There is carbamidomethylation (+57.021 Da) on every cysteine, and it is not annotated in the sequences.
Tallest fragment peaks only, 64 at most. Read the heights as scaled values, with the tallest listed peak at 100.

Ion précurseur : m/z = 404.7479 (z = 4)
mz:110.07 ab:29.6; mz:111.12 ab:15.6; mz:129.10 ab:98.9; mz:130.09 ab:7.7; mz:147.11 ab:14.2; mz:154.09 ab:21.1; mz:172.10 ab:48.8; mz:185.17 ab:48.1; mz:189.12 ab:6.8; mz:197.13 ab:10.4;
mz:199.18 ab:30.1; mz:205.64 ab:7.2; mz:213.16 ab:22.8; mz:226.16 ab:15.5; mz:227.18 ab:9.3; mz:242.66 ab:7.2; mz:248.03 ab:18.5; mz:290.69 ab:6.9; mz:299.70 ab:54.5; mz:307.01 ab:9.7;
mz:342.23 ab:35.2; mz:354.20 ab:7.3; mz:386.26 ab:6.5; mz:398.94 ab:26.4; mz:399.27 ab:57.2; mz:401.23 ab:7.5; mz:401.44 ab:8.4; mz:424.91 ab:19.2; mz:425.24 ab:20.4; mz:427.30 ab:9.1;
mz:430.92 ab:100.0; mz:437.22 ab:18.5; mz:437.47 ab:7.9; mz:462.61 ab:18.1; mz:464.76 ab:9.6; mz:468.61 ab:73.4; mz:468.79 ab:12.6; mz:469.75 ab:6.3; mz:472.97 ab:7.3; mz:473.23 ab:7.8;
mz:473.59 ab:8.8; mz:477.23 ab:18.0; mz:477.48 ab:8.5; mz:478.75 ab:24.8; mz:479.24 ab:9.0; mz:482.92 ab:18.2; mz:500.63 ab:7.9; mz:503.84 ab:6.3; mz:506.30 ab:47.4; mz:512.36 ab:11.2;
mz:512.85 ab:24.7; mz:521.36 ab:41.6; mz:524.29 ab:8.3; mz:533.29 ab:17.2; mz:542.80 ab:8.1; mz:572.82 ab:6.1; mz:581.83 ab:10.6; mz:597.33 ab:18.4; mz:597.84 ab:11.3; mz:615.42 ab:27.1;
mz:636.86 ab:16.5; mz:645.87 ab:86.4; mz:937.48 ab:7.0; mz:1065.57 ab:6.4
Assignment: VLLPKKTESHHKAK
How sure: 0.99
PTMs: none
Calculated monoisotopic mass: 1614.9570 Da
Share of listed intensity explained: 42%
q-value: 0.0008
Precursor neutral mass: 1614.962 Da
Labelled peaks: imm(H) = 110.07, y1-H2O = 129.10, y1-NH3 = 130.09, y1 = 147.11, a2 = 185.17, b2 = 213.16, y6++ = 354.20, y11+++ = 430.92, y12+++ = 468.61, y13+++ = 506.30, y9-H2O++ = 524.29, y9++ = 533.29, y11-H2O++ = 636.86, y11++ = 645.87, y8 = 937.48, y9 = 1065.57

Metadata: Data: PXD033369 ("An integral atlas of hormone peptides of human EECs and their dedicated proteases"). organism=Homo sapiens. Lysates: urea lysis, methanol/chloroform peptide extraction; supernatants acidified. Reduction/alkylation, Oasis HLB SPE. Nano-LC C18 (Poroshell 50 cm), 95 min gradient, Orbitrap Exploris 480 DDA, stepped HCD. Experimental condition: genotype: wild type. Proteolytic digestion was not part of the sample preparation. Note that the instrument was Orbitrap Exploris 480.